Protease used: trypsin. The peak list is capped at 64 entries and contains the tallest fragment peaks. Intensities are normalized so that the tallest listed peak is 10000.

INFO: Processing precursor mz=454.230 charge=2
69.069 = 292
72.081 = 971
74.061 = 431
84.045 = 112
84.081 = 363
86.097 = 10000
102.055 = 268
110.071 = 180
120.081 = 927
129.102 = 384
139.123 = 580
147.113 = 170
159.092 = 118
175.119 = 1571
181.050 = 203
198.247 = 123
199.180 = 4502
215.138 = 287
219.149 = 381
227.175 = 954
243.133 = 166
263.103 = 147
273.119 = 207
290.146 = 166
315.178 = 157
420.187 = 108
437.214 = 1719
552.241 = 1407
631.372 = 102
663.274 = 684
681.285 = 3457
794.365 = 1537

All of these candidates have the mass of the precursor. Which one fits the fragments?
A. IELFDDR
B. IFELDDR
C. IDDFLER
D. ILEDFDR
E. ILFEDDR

Result: D, ILEDFDR.

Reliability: firm
Peak assignments: Imm-E-H2O 84.045, Imm-L/I 86.097, Imm-E 102.055, Imm-F 120.081, y1 175.119, a2 199.180, int LE-CO 215.138, b2 227.175, int LE 243.133, int DF 263.103, y2-NH3 273.119, y2 290.146, y3-NH3 420.187, y3 437.214, y4 552.241, y5-H2O 663.274, y5 681.285, y6 794.365